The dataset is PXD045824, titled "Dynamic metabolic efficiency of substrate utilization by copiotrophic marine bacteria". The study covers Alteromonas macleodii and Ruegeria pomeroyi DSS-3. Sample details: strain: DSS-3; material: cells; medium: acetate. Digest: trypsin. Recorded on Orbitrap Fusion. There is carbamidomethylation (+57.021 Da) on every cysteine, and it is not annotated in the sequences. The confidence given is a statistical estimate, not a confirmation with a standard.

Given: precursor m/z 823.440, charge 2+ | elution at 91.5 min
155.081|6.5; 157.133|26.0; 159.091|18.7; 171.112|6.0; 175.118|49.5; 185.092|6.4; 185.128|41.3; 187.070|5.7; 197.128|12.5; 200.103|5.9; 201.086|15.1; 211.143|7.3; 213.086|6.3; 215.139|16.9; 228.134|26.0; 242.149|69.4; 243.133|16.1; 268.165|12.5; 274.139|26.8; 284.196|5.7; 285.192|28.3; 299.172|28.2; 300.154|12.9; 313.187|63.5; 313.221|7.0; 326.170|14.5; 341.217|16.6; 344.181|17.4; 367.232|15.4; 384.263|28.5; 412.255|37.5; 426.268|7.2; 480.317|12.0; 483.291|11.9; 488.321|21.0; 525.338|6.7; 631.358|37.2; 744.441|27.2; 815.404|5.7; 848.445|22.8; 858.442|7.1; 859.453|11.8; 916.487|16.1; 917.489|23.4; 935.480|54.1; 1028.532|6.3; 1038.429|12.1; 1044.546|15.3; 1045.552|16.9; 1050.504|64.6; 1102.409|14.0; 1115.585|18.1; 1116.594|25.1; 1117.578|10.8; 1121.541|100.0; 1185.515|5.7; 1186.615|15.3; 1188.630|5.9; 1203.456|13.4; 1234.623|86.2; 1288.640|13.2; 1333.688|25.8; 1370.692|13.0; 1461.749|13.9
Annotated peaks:
175.118,y1
488.321,y4
848.445,y8
935.480,y9
1050.504,y10
1121.541,y11
1234.623,y12
1333.688,y13
1461.749,y15
185.128,b2
242.149,b3
313.187,b4
412.255,b5
525.338,b6
157.133,a2
285.192,a4
384.263,a5
171.112,int. LG
187.070,int. AD
228.134,int. GAV
284.196,int. AVL
300.154,int. LAD
341.217,int. LGAV
Sequence: ALGAVLADSGSTDTVLR
Estimated probability: 99%
Competing matches: nothing close
Chemical formula: C69H120N20O26
Calculated mass: 1644.8683 Da
Explained intensity: 58%
Bonds covered: 10 of 16
Source protein: Acyl-CoA dehydrogenase family protein (SPO1968, Q5LS02)
Protein's organism: Ruegeria pomeroyi
Measured neutral mass: 1644.865 Da
Another precursor seems to contribute: LETLAAQGDLPPVYR (2+, m/z 821.94): b2 243.133, b3 344.181, y5 631.358, y6 744.441, y8 916.487, y9 1044.546, y10 1115.585, y11 1186.615